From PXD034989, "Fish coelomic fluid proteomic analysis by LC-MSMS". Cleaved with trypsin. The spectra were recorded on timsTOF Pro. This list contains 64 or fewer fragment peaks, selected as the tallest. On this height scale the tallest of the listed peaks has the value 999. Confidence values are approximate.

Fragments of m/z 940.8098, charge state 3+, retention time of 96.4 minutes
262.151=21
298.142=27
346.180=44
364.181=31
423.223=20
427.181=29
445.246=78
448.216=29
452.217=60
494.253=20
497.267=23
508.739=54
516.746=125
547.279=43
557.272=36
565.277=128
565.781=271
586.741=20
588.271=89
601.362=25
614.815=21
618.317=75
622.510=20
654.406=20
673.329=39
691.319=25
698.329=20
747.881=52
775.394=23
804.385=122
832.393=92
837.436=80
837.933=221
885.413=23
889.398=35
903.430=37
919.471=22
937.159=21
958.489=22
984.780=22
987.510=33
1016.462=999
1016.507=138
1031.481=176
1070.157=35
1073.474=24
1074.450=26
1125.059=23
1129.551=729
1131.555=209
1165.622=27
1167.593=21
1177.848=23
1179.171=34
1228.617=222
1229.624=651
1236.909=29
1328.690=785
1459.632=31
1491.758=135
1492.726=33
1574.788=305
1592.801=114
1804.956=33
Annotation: 262.151 -> y2 +SR; 448.216 -> y4 +AD; 547.279 -> y5 +V; 618.317 -> y6 +A; 804.385 -> y8 +GE; 1016.462 -> y10 +PD; 508.739 -> y10++; 1129.551 -> y11 +L; 565.277 -> y11++; 1228.617 -> y12 +V; 614.815 -> y12++; 1492.726 -> y14 +YT; 1167.593 -> y22++; 588.271 -> b5; 832.393 -> b7 +PF; 903.430 -> b8 +A; 1031.481 -> b9 +Q; 1229.624 -> b11 +VV; 1328.690 -> b12 +V; 1491.758 -> b13 +Y; 1592.801 -> b14 +T; 1804.956 -> b16 +VL; 423.223 -> b4-CH4SO; 885.413 -> b8-H2O; 1165.622 -> b11-CH4SO; 1574.788 -> b14-H2O; 919.471 -> precursor-CH4SO+++
Best match: M(+15.99)PELTPFAQVVVYTVLPDGEAVADSR
Match confidence: 0.99
Chemical formula: C126H198N30O41S | Mass error: +0.9 ppm | Intensity explained: 72% | Bond coverage: 16 of 25 | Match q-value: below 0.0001 | Measured neutral mass: 2819.408 Da | Residues whose order the peaks leave open: M1-L4, P6-F7, P17-D18, G19-E20, A23-D24, S25-R26